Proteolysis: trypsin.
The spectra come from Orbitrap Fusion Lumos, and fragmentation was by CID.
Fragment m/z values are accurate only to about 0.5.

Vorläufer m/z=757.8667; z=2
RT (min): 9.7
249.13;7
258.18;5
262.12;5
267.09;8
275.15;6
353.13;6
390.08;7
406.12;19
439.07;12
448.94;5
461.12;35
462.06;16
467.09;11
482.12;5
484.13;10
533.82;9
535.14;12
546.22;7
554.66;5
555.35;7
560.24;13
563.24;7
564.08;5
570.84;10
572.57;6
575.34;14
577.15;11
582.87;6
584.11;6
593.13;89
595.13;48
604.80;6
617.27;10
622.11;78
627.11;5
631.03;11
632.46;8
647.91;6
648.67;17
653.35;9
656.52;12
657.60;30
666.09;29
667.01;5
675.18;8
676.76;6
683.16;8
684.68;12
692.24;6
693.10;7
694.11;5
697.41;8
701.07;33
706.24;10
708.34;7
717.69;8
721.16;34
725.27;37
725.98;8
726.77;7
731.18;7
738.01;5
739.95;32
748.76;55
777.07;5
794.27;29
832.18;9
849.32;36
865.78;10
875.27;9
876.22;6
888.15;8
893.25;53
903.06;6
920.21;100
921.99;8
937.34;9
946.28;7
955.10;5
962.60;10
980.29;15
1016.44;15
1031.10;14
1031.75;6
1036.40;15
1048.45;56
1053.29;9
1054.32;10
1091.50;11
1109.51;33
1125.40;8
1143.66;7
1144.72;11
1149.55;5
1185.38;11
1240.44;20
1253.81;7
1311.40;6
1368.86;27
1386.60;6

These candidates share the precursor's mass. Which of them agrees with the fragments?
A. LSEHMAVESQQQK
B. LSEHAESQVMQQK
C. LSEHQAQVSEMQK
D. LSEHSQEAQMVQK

Option C: LSEHQAQVSEMQK.

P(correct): 99%
Labelled peaks: 920.21: y8, 593.13: y10++, 622.11: y5, 1048.45: y9, 748.76: precursor-H2O++, 893.25: b8, 595.13: b5, 849.32: y7, 461.12: y8++, 721.16: y6, 1109.51: b10, 701.07: y12++, 657.60: y11++, 666.09: b6, 794.27: b7, 1240.44: b11, 406.12: y3, 980.29: b9, 535.14: y4, 439.07: a4, 684.68: b12++, 467.09: b4, 1091.50: b10-H2O, 1185.38: y10, 577.15: b5-H2O, 875.27: b8-H2O, 832.18: y7-NH3, 275.15: y2, 448.94: b4-H2O, 667.01: b6 13C